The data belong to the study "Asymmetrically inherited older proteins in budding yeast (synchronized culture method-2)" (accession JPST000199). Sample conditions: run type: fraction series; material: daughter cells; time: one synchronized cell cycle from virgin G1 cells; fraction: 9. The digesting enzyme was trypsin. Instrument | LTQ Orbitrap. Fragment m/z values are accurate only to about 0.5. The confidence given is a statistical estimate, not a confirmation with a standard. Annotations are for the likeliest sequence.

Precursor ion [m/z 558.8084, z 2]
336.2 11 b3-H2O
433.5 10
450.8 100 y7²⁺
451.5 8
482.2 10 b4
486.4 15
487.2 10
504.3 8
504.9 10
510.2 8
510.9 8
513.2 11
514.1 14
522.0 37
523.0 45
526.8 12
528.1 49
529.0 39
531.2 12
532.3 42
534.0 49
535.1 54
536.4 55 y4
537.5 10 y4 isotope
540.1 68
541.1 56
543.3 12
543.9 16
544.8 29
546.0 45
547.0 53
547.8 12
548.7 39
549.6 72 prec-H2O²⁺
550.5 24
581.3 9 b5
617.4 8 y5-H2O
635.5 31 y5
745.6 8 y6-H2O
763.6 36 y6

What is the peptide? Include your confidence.
SEHQVELIR[Label:13C(6)] 98%

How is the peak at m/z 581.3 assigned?
m/z 581.3 is assigned as b5, that is, the first 5 residues (SEHQV), charge 1+.